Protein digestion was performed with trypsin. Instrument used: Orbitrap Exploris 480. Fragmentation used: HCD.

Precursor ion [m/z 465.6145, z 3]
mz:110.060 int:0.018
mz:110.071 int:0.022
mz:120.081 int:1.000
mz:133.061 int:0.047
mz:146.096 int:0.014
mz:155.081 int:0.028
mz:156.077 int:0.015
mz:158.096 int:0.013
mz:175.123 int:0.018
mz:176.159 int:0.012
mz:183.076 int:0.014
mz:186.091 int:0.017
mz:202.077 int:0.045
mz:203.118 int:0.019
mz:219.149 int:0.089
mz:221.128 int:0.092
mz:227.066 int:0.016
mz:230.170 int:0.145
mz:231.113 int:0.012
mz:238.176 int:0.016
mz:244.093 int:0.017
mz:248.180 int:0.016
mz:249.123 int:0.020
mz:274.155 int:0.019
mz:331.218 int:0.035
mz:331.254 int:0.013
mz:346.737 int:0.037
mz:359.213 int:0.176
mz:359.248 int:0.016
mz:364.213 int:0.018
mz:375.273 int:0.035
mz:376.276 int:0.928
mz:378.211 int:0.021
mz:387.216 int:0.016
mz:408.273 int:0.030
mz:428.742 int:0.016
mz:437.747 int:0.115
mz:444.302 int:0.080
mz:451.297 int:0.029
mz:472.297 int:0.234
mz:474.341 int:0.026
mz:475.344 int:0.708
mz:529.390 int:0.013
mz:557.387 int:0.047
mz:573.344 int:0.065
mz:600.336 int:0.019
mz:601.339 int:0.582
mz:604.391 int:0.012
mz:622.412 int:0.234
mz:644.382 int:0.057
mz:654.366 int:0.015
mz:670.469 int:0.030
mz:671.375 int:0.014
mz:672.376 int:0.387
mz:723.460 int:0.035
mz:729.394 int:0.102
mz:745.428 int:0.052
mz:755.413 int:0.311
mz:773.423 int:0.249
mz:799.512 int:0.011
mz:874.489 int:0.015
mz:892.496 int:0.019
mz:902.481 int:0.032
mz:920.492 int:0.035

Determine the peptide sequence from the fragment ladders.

Precursor: m/z 465.6145; charge: 3+; neutral mass: 1393.822 Da.

y series, C-terminal end first, starting from the mass of water plus a proton (19.018):
y1 376.276: +357.258 = K(+229.16)
y2 475.344: +99.068 = V
y3 622.412: +147.068 = F
y4 723.460: +101.048 = T
From: last y ion; to: whole peptide (MH+); difference: 671.37 = an unassigned stretch

Reading the b ions from the N-terminus, with a proton (1.007) as the start:
b1 359.213: +358.206 = E with the terminal +229.16
b2 472.297: +113.084 = L/I
b3 601.339: +129.042 = E
b4 672.376: +71.037 = A
b5 773.423: +101.047 = T
b6 920.492: +147.069 = F
Last b ion to MH+ minus water: 456.33 = possibly K(+229.16) + V

We match the spectrum to [TMT6plex]-EIEATFVK[TMT6plex], calculated mass 1393.822 Da. The ladders do not distinguish L from I.

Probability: 99%
Peak annotations:
ion	m/z
y1	376.276
y2	475.344
y2^2	238.176
y3	622.412
y4	723.460
b1	359.213
b2	472.297
b3	601.339
b4	672.376
b5	773.423
b6	920.492
y1-17	359.248
b4-18	654.366
b5-18	755.413
b6-18	902.481
a1	331.218
a2	444.302
a3	573.344
a4	644.382
a5	745.428
a6	892.496
int. TF-28	221.128
int. TF-18	231.113
int. TF	249.123
immonium F	120.081
cleaved tag	230.170